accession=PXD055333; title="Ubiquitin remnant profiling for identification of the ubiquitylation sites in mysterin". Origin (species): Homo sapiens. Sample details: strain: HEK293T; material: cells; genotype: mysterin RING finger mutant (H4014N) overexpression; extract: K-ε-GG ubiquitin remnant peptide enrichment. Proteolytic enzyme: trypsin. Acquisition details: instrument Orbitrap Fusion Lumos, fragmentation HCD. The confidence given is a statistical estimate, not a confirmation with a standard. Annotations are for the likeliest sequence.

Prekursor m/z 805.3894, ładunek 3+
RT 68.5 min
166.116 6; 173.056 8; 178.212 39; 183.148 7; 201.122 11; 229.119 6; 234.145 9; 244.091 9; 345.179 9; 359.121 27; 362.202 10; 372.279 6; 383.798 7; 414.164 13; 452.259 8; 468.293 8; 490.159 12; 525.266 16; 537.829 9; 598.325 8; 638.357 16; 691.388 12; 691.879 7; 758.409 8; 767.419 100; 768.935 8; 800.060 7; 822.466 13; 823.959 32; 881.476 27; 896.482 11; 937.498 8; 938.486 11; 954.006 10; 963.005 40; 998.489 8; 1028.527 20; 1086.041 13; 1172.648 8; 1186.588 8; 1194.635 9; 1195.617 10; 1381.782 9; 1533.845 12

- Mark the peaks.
  234.145 y2, 362.202 y3, 525.266 y4, 638.357 y5, 822.466 y7, 937.498 y8, 1194.635 y10, 1533.845 y12, 767.419 y12²⁺, 823.959 y13²⁺, 881.476 y14²⁺, 963.005 y15²⁺, 1028.527 y16²⁺, 1086.041 y17²⁺, 173.056 b2, 244.091 b3, 359.121 b4, 490.159 b5, 345.179 y3-NH3, 758.409 y12-H2O²⁺, 954.006 y15-H2O²⁺, 201.122 int(DL-CO), 229.119 int(DL), 468.293 int(PK[+114.0429]K)

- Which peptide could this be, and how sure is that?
  GDADMYDLPK[+114.0429]KEDALLYQSK [0.95]